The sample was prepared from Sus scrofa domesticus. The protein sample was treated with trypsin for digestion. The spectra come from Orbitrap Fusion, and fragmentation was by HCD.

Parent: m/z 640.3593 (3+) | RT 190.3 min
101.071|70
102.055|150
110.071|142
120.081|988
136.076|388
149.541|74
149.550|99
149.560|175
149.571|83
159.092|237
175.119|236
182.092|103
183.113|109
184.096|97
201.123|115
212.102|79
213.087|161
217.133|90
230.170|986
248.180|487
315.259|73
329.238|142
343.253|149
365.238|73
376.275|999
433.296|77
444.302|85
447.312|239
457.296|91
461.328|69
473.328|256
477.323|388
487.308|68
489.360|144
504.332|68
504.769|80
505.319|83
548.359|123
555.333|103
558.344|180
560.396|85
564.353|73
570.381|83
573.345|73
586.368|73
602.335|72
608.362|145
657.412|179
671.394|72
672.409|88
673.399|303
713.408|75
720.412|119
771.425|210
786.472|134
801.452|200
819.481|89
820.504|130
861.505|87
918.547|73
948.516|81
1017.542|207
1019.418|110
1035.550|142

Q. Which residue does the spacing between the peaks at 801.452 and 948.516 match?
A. Gap: 147.064 | Match: phenylalanine (F) | Residue mass: 147.068

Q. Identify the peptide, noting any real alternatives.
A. (tmt)-LTK(succ)EFSIYMTK(tmt)
ID confidence: 0.90

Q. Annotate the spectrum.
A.
376.275 y1
477.323 y2
608.362 y3
771.425 y4
343.253 b1
444.302 b2
672.409 b3
801.452 b4
948.516 b5
1035.550 b6
1017.542 b6-H2O
315.259 a1
102.055 immonium E
120.081 immonium F
136.076 immonium Y
230.170 cleaved tag

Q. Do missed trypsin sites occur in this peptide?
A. No.